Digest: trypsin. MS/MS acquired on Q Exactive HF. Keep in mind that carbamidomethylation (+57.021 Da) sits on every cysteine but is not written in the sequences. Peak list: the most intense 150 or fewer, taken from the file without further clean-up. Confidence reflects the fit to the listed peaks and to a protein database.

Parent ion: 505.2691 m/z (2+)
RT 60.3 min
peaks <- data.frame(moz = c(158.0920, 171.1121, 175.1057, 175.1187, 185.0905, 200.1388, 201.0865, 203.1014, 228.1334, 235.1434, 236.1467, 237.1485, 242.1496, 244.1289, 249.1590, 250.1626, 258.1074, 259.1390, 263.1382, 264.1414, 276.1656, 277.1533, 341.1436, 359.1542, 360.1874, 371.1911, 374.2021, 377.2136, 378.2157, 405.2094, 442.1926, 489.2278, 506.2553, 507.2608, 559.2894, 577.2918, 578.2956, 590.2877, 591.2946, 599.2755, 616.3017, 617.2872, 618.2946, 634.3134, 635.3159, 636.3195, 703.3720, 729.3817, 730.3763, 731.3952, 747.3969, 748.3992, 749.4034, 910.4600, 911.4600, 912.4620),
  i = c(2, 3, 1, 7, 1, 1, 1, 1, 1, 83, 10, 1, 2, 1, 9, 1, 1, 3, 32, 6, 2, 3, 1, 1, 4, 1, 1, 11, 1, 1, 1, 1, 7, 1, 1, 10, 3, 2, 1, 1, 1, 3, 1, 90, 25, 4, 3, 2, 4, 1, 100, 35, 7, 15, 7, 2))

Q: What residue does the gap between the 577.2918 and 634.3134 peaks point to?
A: The gap equals 57.0216 and corresponds to glycine (G), which has a residue mass of 57.0215.

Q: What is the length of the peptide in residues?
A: The peptide is 9 residues long.

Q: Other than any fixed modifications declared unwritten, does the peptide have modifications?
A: None to report.

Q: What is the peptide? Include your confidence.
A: VYLGAETTR
Certainty: 0.99
Other candidates: none

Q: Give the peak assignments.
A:
* 175.1187 = y1
* 276.1656 = y2
* 377.2136 = y3
* 577.2918 = y5
* 634.3134 = y6
* 747.3969 = y7
* 374.2021 = y7(2+)
* 910.4600 = y8
* 263.1382 = b2
* 158.0920 = y1-17
* 259.1390 = y2-17
* 360.1874 = y3-17
* 489.2278 = y4-17
* 616.3017 = y6-18
* 617.2872 = y6-17
* 729.3817 = y7-18
* 730.3763 = y7-17
* 235.1434 = a2
* 171.1121 = int LG
* 175.1057 = int TT-28
* 185.0905 = int TT-18
* 201.0865 = int AE
* 203.1014 = int TT
* 242.1496 = int LGA
* 249.1590 = int YL-28
* 258.1074 = int GAE
* 277.1533 = int YL
* 359.1542 = int GAET
* 371.1911 = int LGAE
* 405.2094 = int YLGA
* 236.1467 = a2 M+1
* 237.1485 = a2 M+2
* 250.1626 = int YL-28 M+1
* 264.1414 = b2 M+1
* 378.2157 = y3 M+1
* 578.2956 = y5 M+1
* 618.2946 = y6-17 M+1
* 635.3159 = y6 M+1
* 636.3195 = y6 M+2
* 748.3992 = y7 M+1
* 749.4034 = y7 M+2
* 911.4600 = y8 M+1
* 912.4620 = y8 M+2

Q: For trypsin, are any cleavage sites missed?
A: No.

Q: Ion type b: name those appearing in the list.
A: b2.

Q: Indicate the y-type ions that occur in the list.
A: y1, y2, y3, y5, y6, y7 and y8.

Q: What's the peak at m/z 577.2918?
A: The peak at m/z 577.2918 is assigned to y5, which represents the last 5 residues (AETTR), charge 1+.